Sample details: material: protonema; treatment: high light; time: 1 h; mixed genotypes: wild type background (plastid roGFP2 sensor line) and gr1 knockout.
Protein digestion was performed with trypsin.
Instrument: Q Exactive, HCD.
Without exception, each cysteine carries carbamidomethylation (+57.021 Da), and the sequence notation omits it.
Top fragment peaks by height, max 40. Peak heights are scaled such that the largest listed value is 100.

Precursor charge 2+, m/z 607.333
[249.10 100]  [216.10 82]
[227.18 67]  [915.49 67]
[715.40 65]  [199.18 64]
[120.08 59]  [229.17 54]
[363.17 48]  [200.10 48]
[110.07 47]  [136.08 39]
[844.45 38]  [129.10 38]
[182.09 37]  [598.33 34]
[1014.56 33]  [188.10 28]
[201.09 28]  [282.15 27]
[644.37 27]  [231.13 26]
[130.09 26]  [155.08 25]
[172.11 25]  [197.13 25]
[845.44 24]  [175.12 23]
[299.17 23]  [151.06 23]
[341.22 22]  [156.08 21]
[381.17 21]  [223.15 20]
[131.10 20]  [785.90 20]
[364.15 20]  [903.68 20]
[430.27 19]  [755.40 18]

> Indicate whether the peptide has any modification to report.
Modifications to report: none.

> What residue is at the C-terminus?
Arginine [R].

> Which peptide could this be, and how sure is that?
QAVAEAVDAAIR
ID confidence: 99%

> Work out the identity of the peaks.
| m/z | ion |
|---|---|
| 175.12 | y1 |
| 430.27 | y4 |
| 644.37 | y6 |
| 715.40 | y7 |
| 844.45 | y8 |
| 915.49 | y9 |
| 1014.56 | y10 |
| 200.10 | b2 |
| 299.17 | b3 |
| 182.09 | b2-H2O |
| 282.15 | b3-NH3 |
| 172.11 | a2 |
| 598.33 | parent-H2O²⁺ |

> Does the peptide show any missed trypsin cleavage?
No missed sites.